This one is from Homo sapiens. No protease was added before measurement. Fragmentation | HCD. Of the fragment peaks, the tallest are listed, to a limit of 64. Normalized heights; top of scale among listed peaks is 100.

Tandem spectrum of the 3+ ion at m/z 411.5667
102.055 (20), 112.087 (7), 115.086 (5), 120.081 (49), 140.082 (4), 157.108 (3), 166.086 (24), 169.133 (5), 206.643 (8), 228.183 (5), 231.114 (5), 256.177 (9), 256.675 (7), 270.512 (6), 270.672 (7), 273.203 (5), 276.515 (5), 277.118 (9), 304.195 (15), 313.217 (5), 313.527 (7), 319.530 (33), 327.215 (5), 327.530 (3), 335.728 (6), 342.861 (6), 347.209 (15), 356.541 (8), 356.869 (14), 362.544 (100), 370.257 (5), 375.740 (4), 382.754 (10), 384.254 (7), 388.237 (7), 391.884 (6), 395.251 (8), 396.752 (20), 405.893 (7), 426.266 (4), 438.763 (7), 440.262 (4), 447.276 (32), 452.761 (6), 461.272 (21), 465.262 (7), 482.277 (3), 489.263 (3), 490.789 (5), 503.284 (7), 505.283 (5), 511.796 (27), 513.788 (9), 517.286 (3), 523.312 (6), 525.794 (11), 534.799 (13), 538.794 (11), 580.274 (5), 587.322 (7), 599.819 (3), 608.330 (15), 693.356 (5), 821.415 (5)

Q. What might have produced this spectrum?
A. {"RVRQLREEF": 0.99}

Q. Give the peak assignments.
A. 102.06 [immonium E], 112.09 [immonium R-NH3], 120.08 [b2-NH3 2+], 166.09 [y1], 206.64 [b3 2+], 228.18 [a2], 256.18 [b2], 270.67 [b4 2+], 277.12 [y2-H2O], 327.22 [b5 2+], 395.25 [b3-NH3], 396.75 [b6-NH3 2+], 405.89 [precursor-NH3 3+], 461.27 [b7-NH3 2+], 489.26 [y7 2+], 523.31 [b4-NH3], 525.79 [b8-NH3 2+], 538.79 [y8 2+], 580.27 [y4], 693.36 [y5], 821.42 [y6]

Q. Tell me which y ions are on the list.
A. y1, y4, y5, y6, y7 and y8.

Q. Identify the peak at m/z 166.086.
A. The identity of the m/z 166.086 peak is y1: the last residue (F), charge 1+.

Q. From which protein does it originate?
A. Rho GTPase-activating protein 36 (ARHGAP36, Q6ZRI8), residues 265 to 273 (shared; other genes: 1).